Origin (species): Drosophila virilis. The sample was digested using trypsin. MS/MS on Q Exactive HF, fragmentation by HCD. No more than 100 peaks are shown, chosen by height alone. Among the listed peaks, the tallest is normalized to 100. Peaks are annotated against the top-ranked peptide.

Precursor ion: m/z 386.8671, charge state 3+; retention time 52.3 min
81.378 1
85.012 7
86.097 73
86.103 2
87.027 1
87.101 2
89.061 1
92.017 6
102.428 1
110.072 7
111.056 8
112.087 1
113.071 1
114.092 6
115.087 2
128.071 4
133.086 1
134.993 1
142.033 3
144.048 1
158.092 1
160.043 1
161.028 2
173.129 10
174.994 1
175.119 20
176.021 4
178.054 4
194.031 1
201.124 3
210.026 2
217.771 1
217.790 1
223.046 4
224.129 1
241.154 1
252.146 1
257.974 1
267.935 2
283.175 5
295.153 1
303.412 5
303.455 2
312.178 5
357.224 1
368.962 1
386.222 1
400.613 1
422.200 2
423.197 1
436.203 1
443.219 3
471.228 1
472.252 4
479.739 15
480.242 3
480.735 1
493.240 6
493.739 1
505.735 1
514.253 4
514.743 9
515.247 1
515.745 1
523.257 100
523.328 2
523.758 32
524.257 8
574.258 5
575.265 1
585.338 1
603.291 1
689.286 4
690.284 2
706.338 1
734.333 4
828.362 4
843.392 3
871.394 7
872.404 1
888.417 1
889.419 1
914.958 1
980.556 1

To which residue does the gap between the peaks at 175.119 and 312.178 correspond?
A difference of 137.059 is observed; it matches histidine (H), residue mass 137.059.

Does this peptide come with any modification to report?
Negative.

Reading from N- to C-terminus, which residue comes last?
Arginine, R.

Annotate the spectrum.
175.119 [y1], 312.178 [y2], 443.219 [y3], 574.258 [y4], 689.286 [y5], 423.197 [y6++], 479.739 [y7++], 523.257 [y8++], 201.124 [b2], 585.338 [b5], 158.092 [y1-NH3], 295.153 [y2-NH3], 828.362 [y6-NH3], 471.228 [y7-NH3++], 514.253 [y8-H2O++], 514.743 [y8-NH3++], 173.129 [a2], 357.224 [SLR internal], 472.252 [SLRD internal], 86.097 [Imm-L/I], 110.072 [Imm-H], 112.087 [Imm-R-NH3], 87.101 [Imm-L/I isotope], 480.242 [y7++ isotope], 515.247 [y8-NH3++ isotope], 515.745 [y8-NH3++ 2nd isotope], 523.758 [y8++ isotope], 524.257 [y8++ 2nd isotope], 575.265 [y4 isotope], 690.284 [y5 isotope]

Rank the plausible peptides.
ISLRDMMHR
P(correct): 0.99
Not ruled out: none close

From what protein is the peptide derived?
HECT-type E3 ubiquitin transferase (Dvir\GJ11179, B4MC97), residues 1019 to 1027.

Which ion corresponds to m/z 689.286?
m/z 689.286 represents y5, namely the last 5 residues (DMMHR), charge 1+.

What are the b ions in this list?
b2 and b5.

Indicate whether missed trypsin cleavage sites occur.
n = 1; after R4.